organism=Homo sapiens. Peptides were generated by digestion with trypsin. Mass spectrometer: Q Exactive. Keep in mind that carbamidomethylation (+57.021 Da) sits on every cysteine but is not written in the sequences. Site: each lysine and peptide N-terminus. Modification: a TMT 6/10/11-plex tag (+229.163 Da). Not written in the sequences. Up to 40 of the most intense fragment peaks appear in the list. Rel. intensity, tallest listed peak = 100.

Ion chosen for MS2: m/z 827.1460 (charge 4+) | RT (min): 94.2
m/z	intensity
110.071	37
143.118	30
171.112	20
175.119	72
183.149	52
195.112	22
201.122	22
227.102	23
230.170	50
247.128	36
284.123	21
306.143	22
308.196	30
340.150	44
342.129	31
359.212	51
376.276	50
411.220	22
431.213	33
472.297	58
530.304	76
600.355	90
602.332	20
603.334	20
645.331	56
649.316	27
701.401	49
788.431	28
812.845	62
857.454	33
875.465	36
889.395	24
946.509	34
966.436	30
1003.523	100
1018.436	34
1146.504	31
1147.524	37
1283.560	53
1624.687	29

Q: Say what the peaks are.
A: 175.12 = y1 +R, 530.30 = y4 +NLQ, 645.33 = y5 +D, 889.40 = y7 +ED, 1018.44 = y8 +E, 1146.50 = y9 +Q, 1283.56 = y10 +H, 1624.69 = y13 +PED, 812.85 = y13++, 966.44 = y16++ +PPL, 359.21 = b1 +E, 472.30 = b2 +L, 600.36 = b3 +Q, 701.40 = b4 +T, 788.43 = b5 +S, 875.47 = b6 +S, 946.51 = b7 +A, 1003.52 = b8 +G, 857.45 = b6-H2O, 143.12 = int GL-CO, 171.11 = int GL, 195.11 = int PP, 227.10 = int EP, 308.20 = int PPL, 342.13 = int PED, 649.32 = int PPLPED, 110.07 = imm. H, 230.17 = cleaved tag

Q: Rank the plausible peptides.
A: ELQTSSAGLEEPPLPEDHQEEDDNLQR (confident)

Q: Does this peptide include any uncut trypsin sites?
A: The peptide contains none.

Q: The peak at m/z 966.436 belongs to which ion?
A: The peak at m/z 966.436 is y16++: the last 16 residues (PPLPEDHQEEDDNLQR), charge 2+.

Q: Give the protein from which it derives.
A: Evolutionarily conserved signaling intermediate in Toll pathway, mitochondrial (ECSIT, Q9BQ95), residues 399 to 425.

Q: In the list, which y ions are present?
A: y1, y4, y5, y7, y8, y9, y10, y13 and y16.